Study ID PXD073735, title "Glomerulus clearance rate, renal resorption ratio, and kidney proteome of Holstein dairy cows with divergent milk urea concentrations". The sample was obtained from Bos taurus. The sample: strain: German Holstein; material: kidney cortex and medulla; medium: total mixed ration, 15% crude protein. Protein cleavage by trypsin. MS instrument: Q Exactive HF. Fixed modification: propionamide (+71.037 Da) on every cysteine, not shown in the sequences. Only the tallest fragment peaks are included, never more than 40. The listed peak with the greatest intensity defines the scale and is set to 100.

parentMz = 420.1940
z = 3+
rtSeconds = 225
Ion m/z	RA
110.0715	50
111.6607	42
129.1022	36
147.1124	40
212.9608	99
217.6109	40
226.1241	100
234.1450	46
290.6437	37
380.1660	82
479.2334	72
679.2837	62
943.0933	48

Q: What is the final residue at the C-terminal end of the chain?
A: Lysine, K.

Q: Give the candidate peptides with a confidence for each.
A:
1) HQNVTSQDDSK | very strong

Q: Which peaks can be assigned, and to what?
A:
110.0715 immonium H
129.1022 y1-18
147.1124 y1
234.1450 y2
290.6437 b5^2
380.1660 b3
479.2334 b4
679.2837 y6

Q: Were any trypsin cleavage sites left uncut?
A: It has none.

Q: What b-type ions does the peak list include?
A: b3, b4 and b5.

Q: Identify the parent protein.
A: L-aminoadipate-semialdehyde dehydrogenase-phosphopantetheinyl transferase (AASDHPPT, F1MS62), residues 461 to 471.

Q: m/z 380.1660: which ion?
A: The annotation at m/z 380.1660 is b3, which stands for the first 3 residues (HQN), charge 1+.